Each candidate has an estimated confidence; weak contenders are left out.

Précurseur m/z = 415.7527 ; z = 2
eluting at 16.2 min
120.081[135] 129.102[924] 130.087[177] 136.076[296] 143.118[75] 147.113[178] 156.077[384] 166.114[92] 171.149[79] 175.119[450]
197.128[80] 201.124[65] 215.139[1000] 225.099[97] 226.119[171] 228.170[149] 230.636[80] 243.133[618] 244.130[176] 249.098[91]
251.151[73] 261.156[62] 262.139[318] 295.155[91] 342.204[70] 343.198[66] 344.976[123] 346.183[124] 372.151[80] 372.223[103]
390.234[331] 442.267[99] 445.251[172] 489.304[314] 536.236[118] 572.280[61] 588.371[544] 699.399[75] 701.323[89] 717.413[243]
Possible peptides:
1. LEVVKDK	99%
Share of listed intensity explained: 64%; Bonds covered: 6 of 6; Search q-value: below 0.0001; Neutral mass: 829.491 Da; Termini: one end was not made by the enzyme
Explained peaks:
- 147.113: y1 +K
- 262.139: y2 +D
- 390.234: y3 +K
- 489.304: y4 +V
- 588.371: y5 +V
- 717.413: y6 +E
- 243.133: b2 +LE
- 342.204: b3 +V
- 129.102: y1-18
- 130.087: y1-17
- 244.130: y2-18
- 372.223: y3-18
- 699.399: y6-18
- 215.139: a2
- 228.170: internal-VK
- 343.198: internal-VKD
- 442.267: internal-VVKD

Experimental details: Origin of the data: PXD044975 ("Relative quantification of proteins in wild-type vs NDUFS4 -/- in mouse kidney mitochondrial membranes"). The sample originates from Mus musculus. Recorded for this sample: material: kidney mitochondrial membranes; genotype: wild type; health: healthy; time: age 4-5 weeks. Proteins were proteolysed with trypsin. Mass spectrometer: Q Exactive HF. Fragmentation method: HCD.